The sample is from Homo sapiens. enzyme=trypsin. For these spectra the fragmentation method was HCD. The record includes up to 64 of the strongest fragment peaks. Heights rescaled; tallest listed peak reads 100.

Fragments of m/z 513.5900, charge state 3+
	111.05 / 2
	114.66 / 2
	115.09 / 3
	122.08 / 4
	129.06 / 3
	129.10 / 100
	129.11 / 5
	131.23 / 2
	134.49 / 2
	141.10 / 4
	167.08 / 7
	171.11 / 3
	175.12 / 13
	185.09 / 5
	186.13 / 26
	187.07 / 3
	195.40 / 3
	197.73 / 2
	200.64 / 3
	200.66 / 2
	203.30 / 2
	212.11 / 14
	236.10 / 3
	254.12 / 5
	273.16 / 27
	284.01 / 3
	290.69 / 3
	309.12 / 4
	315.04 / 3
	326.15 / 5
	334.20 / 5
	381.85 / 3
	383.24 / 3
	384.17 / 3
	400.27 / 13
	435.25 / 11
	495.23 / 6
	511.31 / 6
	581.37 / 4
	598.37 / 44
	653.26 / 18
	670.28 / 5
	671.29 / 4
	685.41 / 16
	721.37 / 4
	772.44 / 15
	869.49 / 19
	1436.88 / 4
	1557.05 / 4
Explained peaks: 598.37 y5; 869.49 y8; 653.26 b7-NH3; 685.41 y6; 772.44 y7; 212.11 b2; 175.12 y1; 400.27 y3; 435.25 y8^2; 167.08 internal-PS-H2O; 185.09 internal-PS; 326.15 b3; 670.28 b7; 334.20 y6-H2O^2; 309.12 b3-NH3; 383.24 y3-NH3; 187.07 internal-GE; 290.69 y5-H2O^2; 200.64 y3^2
Proposed peptide: PNNSGEAPSSPTPKR
Assignment confidence: 90%
Close rivals: none close
Mods: none
Elemental formula: C63H103N21O24
Monoisotopic mass: 1537.7485 Da
Bond coverage: 8 of 14
Species: Homo sapiens
Order not fixed by the main ion series: P1-N2, S4-A7, P11-T12, P13-K14